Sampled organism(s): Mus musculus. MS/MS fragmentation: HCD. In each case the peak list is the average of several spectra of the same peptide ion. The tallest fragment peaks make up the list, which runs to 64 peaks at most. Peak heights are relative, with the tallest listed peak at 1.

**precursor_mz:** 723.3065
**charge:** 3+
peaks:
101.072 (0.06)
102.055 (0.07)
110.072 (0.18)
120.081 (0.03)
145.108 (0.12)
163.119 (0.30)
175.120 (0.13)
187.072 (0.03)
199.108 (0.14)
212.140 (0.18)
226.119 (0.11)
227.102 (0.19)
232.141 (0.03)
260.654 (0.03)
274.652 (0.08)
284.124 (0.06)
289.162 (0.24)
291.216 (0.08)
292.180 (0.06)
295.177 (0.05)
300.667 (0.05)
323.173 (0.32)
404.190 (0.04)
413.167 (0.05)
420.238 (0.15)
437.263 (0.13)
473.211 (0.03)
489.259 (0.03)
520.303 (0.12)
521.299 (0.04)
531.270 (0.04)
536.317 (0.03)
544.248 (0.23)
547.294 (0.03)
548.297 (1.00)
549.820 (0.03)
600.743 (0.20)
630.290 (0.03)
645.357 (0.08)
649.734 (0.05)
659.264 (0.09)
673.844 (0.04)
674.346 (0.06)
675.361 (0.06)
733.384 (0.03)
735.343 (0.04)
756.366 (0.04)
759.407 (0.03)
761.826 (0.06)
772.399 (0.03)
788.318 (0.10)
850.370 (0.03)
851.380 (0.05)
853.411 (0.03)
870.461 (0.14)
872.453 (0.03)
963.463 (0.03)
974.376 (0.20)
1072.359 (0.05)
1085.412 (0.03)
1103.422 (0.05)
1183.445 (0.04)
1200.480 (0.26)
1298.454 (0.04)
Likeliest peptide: [+144.1021]-FQQPPQPEGEEDAS[+79.9663]DGGR (prob. 0.99)
Modifications: an iTRAQ 4-plex tag on the N-terminus and phosphorylation on S14
Molecular formula: C84[13C]3H131N25[15N]O37P
Theoretical neutral mass: 2166.8977 Da
Explained intensity: 69%
Source protein: RNA cytosine C(5)-methyltransferase NSUN2 (Nsun2, Q1HFZ0)
Protein positions: 10-27
Species: Mus musculus
Residues the ladder does not order: P4-Q6, P7-E8, G9-S14
Labelled peaks: 175.120 y1+, 232.141 y2+, 289.162 y3+, 404.190 y4+, 1072.359 y10+, 1298.454 y12+, 649.734 y12++, 292.180 b1+, 420.238 b2+, 548.297 b3+, 870.461 b6+, 473.211 y5-H3PO4+, 544.248 y6-H3PO4+, 788.318 y8-H3PO4+, 974.376 y10-H3PO4+, 1103.422 y11-H3PO4+, 1200.480 y12-H3PO4+, 600.743 y12-H3PO4++, 761.826 y15-H3PO4++, 531.270 b3-NH3+, 520.303 a3+, 187.072 int(EG), 199.108 int(PE-CO), 226.119 int(QP), 227.102 int(PE), 284.124 int(PEG), 323.173 int(QPP), 413.167 int(PEGE), 101.072 imm Q, 102.055 imm E, 120.081 imm F, 145.108 tag ion, 521.299 a3+ isotope